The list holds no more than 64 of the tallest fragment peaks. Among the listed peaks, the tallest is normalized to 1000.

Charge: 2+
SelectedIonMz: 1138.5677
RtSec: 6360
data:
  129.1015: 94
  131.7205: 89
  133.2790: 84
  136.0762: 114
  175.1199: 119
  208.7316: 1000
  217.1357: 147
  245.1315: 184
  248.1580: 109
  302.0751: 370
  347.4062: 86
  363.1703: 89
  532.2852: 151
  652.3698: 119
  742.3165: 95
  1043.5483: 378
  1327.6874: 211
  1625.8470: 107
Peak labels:
129.1015 → y1-H2O
136.0762 → imm. Y
217.1357 → a2
245.1315 → b2
248.1580 → y2
652.3698 → y6
1043.5483 → y9
1327.6874 → y12
1625.8470 → y15
Candidate: MLYDQGQLANVYLDGFSITK, 90%
Modifications: none
Elemental formula: C103H158N24O32S
Calculated monoisotopic mass: 2275.1195 Da
Precursor error: +0.6 ppm
Explained intensity: 41%
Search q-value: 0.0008
Precursor neutral mass: 2275.121 Da
Residues the ladder does not order: M1-L2, Y3-Q5, G6-L8, A9-V11, Y12-D14, G15-I18, T19-K20

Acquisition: Sample origin: Arabidopsis thaliana. Atlas of the proteome and phosphoproteome of 30 tissues of Arabidopsis thaliana Col-0, with protein complex profiling by size-exclusion chromatography in leaf, flower and root, and a seed protein chase experiment with cycloheximide or MG132 over 8 to 24 h. Each sample was deeply fractionated offline, so runs are fractions of samples. Sample details: strain: Columbia-0; genotype: wild type. The protease used was trypsin. Instrument: Q Exactive HF, HCD.